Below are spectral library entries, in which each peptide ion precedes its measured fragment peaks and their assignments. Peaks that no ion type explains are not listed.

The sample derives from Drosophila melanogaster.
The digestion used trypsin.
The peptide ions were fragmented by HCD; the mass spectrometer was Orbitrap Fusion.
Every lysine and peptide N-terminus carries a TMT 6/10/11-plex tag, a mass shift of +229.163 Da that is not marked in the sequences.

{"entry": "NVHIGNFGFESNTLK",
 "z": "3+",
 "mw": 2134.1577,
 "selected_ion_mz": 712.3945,
 "peakList": [[120.081,17,"immonium F"],[230.170,100,"whole tag"],[290.673,41,"b(3)++"],[344.212,20,"b(1)"],[347.215,7,"b(4)++"],[375.726,10,"b(5)++"],[376.275,76,"y(1)"],[415.285,14,"a(2)"],[432.747,27,"b(6)++"],[443.280,48,"b(2)"],[489.359,27,"y(2)"],[506.281,10,"b(7)++"],[526.277,9,"b(8)-NH3++"],[534.791,32,"b(8)++"],[552.344,13,"a(3)"],[580.339,68,"b(3)"],[590.406,18,"y(3)"],[608.326,6,"b(9)++"],[693.424,14,"b(4)"],[704.448,12,"y(4)"],[750.443,5,"b(5)"],[774.454,4,"y(5)-NH3"],[791.481,27,"y(5)"],[864.491,8,"b(6)"],[920.524,13,"y(6)"],[1067.590,6,"y(7)"],[1068.579,4,"b(8)"],[1124.612,8,"y(8)"]]}
Match confidence: firm